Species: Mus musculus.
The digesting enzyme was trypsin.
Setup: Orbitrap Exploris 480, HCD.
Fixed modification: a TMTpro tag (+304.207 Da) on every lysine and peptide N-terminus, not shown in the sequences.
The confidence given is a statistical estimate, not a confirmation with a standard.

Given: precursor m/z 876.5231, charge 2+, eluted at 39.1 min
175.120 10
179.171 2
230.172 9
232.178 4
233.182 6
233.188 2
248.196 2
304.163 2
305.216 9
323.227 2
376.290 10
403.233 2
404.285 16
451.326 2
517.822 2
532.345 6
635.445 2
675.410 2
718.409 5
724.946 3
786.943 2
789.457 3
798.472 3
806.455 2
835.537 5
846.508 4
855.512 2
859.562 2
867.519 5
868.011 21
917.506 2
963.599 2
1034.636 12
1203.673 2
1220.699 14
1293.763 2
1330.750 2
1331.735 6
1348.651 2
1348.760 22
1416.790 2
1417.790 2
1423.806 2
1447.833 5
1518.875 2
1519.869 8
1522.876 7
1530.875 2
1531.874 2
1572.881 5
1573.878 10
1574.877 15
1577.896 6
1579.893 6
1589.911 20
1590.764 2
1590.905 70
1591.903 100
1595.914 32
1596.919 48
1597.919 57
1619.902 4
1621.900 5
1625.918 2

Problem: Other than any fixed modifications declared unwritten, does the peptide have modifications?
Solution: No, nothing to report.

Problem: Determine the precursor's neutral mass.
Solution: By the relation M = (m/z − 1.00728) × 2, M is 1751.032 Da.

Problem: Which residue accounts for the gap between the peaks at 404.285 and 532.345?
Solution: The gap amounts to 128.060; the matching residue is glutamine (Q) at residue mass 128.059.

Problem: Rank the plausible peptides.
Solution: VQGEAQKVER
ID confidence: very high

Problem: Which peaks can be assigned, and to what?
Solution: y1 175.12; y2 304.16; intact tag 305.22; a1 376.29; y3 403.23; b1 404.29; y6²⁺ 517.82; b2 532.35; b7²⁺ 675.41; b4 718.41; b8²⁺ 724.95; y4 835.54; parent-H2O²⁺ 867.52; parent-NH3²⁺ 868.01; b6 917.51; y5 963.60; y6 1034.64; y8-NH3 1203.67; y8 1220.70; y9-H2O 1330.75; y9-NH3 1331.74; y9 1348.76

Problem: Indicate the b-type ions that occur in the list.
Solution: b1, b2, b4, b6, b7 and b8.

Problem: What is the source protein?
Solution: IQ motif and SEC7 domain-containing protein 1 (Iqsec1, Q8R0S2), residues 615 to 624 (not unique: other genes encoding it, 2).

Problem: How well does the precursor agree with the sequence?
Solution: Theory gives m/z 876.5166; the error is then +7.4 ppm.